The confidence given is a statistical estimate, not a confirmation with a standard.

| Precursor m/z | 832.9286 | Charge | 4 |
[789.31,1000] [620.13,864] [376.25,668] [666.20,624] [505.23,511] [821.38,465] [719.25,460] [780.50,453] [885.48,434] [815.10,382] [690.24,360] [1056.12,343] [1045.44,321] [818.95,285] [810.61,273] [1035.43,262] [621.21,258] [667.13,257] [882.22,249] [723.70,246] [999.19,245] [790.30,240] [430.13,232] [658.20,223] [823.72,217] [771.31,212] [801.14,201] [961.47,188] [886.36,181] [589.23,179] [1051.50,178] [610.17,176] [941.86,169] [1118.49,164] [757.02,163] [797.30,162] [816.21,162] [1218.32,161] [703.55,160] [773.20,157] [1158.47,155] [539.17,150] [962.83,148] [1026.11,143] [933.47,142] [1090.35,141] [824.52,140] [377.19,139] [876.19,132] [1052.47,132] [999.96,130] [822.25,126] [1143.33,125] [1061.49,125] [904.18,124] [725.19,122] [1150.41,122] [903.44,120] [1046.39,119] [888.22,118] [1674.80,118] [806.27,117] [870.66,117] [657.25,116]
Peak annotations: 376.25 (y1), 505.23 (y2), 620.13 (y3), 719.25 (y4), 882.22 (y5), 1045.44 (y6), 1158.47 (y7), 885.48 (y13 2+), 941.86 (y14 2+), 1056.12 (y16 2+), 589.23 (b3), 690.24 (b4), 789.31 (b5), 961.47 (b7), 1090.35 (b8), 666.20 (b10 2+), 780.50 (b12 2+), 1674.80 (b13), 818.95 (y12-H2O 2+), 771.31 (b5-H2O or b12-H2O 2+), 377.19 (y1 13C), 621.21 (y3 13C), 790.30 (b5 13C), 1046.39 (y6 13C)
Plausible peptides:
#1 (tmt)-MDLTVN(deam)GEQLDLDPGQTLIYYVDEK(tmt) [fairly high]
Modifications: a TMT 6/10/11-plex tag on the N-terminus, deamidation on N6 and a TMT 6/10/11-plex tag on K25
Calculated mass: 3327.6838 Da
Error: +0.5 ppm
Matched intensity: 54%
Cleavages seen: 17 of 24
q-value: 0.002
Protein match: Epithelial cell adhesion molecule (EPCAM, P16422)
Residues: 231-255
Species: Homo sapiens
Order not fixed by the main ion series: M1-L3, N6-G7, P14-L18

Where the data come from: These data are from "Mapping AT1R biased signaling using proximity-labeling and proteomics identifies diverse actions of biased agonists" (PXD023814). The material is from Homo sapiens. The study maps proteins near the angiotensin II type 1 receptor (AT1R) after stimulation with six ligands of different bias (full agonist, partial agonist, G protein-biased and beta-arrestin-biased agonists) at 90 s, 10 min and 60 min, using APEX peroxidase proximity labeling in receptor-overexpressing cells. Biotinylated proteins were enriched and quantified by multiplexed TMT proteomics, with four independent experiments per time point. Conditions of this sample: material: cells (streptavidin-enriched proximity-labeled proteins); genotype: doxycycline-inducible AT1R-APEX overexpression; extract: biotin-streptavidin enrichment; method: TMT multiplexed labeling, Orbitrap. Proteins were proteolysed with trypsin. Fragmentation type: CID. Fragment m/z values are accurate only to about 0.5.